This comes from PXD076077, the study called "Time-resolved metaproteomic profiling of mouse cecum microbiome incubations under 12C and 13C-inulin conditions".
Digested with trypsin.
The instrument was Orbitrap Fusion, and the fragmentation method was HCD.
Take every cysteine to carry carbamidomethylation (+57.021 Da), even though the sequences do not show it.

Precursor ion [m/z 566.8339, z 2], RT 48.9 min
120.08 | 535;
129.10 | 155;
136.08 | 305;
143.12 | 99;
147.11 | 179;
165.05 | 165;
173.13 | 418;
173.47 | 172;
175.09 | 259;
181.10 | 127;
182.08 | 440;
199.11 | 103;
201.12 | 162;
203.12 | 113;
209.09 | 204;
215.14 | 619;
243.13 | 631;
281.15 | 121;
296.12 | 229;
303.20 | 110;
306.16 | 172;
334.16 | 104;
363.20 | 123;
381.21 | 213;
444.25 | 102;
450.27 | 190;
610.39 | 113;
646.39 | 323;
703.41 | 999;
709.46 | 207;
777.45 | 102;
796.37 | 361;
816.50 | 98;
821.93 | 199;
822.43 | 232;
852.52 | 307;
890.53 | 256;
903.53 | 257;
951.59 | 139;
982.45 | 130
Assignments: immonium Y 136.08 | int(PT-H2O) 181.10 | y1 182.08 | int(PT) 199.11 | a2 215.14 | b2 243.13 | y2 281.15 | y7 777.45 | b8 852.52 | y8 890.53 | b9 951.59
Shortlist: {"LEIGKPTLVY": "70%"}
Observed mass: 1131.653 Da